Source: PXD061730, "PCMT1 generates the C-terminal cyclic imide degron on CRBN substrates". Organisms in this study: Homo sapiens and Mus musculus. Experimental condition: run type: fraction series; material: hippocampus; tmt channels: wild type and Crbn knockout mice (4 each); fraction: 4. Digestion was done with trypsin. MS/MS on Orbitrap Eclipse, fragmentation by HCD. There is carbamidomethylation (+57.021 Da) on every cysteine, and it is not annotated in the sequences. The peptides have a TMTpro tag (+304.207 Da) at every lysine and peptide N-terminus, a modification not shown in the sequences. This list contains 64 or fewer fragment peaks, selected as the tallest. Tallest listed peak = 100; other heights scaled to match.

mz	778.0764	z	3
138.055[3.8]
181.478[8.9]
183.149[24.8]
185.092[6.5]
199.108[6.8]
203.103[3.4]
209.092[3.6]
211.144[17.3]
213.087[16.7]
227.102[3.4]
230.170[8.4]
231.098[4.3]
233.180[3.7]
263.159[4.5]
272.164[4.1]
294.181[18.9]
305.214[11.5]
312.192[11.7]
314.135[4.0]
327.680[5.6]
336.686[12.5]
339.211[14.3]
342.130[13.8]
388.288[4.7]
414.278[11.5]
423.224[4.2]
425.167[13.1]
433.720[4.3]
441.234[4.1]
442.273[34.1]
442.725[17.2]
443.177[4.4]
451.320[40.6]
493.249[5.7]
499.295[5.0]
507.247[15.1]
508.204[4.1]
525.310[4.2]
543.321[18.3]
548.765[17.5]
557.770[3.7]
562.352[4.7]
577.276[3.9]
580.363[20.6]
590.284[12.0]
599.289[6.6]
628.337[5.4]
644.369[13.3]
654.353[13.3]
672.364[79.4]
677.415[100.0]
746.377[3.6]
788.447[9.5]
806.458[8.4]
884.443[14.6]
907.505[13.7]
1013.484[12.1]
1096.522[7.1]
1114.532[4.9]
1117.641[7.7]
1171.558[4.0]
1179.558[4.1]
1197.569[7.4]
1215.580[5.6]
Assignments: {"451.320": "y1 +K", "580.363": "y2 +E", "677.415": "y3 +P", "339.211": "y3 2+", "806.458": "y4 +E", "907.505": "y5 +T", "1117.641": "y7 +PL", "442.273": "b1 +H", "543.321": "b2 +T", "272.164": "b2 2+", "672.364": "b3 +E", "336.686": "b3 2+", "884.443": "b5 +PN(+0.98)", "442.725": "b5 2+", "1013.484": "b6 +E", "507.247": "b6 2+", "1114.532": "b7 +T", "557.770": "b7 2+", "1215.580": "b8 +T", "562.352": "y2-H2O", "788.447": "y4-H2O", "525.310": "b2-H2O", "263.159": "b2-H2O 2+", "654.353": "b3-H2O", "327.680": "b3-H2O 2+", "433.720": "b5-H2O 2+", "1096.522": "b7-H2O", "548.765": "b7-H2O 2+", "1197.569": "b8-H2O", "599.289": "b8-H2O 2+", "414.278": "a1", "644.369": "a3", "183.149": "internal PL-CO", "185.092": "internal PN(+0.98)-CO", "199.108": "internal TP", "203.103": "internal TT", "209.092": "internal EP-H2O", "211.144": "internal PL", "213.087": "internal PN(+0.98)", "227.102": "internal EP", "231.098": "internal TE", "294.181": "internal TPL-H2O", "312.192": "internal TPL", "342.130": "internal EPN(+0.98)", "441.234": "internal PLTE", "443.177": "internal TEPN(+0.98)", "305.214": "whole tag"}
Matches:
#1 HTEPN(+0.98)ETTPLTEPEK (0.98)
Formula: C89[13C]14H164N20[15N]4O36; Precursor mass error: -0.7 ppm; Share of listed intensity explained: 87%; Bond coverage: 12 of 14; Order not shown by the fragments: P4-N5, P9-L10